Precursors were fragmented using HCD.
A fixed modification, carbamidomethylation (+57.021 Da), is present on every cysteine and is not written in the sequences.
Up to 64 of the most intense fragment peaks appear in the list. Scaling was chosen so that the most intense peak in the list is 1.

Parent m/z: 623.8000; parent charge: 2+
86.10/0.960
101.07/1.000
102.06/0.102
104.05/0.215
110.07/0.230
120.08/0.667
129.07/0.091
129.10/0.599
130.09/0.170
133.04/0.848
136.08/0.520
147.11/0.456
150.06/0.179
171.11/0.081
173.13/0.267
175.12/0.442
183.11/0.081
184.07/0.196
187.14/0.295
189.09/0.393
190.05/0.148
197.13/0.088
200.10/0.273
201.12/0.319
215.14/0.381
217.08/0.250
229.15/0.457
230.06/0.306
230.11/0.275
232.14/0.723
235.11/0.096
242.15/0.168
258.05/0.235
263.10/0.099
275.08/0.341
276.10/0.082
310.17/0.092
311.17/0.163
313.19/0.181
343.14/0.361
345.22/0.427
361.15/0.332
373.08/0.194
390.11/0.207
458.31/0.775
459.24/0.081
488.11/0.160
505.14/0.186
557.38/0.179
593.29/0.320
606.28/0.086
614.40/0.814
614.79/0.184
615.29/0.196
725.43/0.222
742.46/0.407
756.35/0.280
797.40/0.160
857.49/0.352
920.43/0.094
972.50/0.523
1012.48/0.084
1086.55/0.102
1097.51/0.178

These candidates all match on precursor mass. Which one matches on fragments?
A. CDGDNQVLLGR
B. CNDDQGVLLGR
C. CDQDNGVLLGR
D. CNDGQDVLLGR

Answer: B
b and y ion matches: 6 for A, 13 for B, 7 for C and 10 for D.

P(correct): 90%
Peak assignments: y1 at 175.12; y2 at 232.14; y3 at 345.22; y4 at 458.31; y5 at 557.38; y6 at 614.40; y7 at 742.46; y8 at 857.49; y9 at 972.50; y10 at 1086.55; b2 at 275.08; b3 at 390.11; b4 at 505.14; y7-17 at 725.43; b2-17 at 258.05; b3-17 at 373.08; b4-17 at 488.11; a1 at 133.04; prec-18(2+) at 614.79; prec-17(2+) at 615.29; int. LG at 171.11; imm. L/I at 86.10; imm. Q at 101.07